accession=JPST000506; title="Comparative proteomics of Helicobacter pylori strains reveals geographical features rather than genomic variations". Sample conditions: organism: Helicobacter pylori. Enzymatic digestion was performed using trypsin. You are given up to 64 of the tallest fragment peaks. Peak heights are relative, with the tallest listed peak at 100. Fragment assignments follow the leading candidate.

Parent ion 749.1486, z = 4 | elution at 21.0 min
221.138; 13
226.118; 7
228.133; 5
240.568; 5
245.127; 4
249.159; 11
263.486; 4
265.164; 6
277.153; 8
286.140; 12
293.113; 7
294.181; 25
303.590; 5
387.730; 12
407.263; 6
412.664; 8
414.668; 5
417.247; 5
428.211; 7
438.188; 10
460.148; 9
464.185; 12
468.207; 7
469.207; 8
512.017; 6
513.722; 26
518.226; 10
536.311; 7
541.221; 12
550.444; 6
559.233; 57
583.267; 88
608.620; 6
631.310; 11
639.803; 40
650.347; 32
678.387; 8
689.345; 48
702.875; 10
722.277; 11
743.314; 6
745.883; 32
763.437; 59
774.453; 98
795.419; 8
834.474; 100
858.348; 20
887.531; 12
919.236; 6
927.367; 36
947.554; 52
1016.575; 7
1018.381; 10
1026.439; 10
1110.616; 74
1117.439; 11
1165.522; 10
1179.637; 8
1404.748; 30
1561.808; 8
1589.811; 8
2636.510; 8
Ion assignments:
- y(6), 774.453
- b(10)^2+, 583.267
- b(12)^2+, 689.345
- b(11)^2+, 639.803
- b(13)^2+, 745.883
- y(12), 1404.748
- y(7), 887.531
- y(6)^2+, 387.730
- int. PGAYEL, 631.310
- int. PGAYE, 518.226
- b(10), 1165.522
- y(12)^2+, 702.875
- b(8)^2+, 469.207
- b(14), 1589.811
- b(14)^2+, 795.419
- b(7)^2+, 412.664
- y(9), 1179.637
- int. PGA, 226.118
- y(8), 1016.575
- y(3), 417.247
Sequence: RH[Carbamidomethyl]GGDEDLLDIVLVPGAYELPFILER
Assignment confidence: very low
Close rivals: [Carbamidomethyl]-RHGGDEDLLDIVLVPGAYELPFILER (very low); [Carbamidomethyl]-RHGGDEDLLDLVLVPGAYELPFILER (very low)
Precursor neutral mass: 2992.565 Da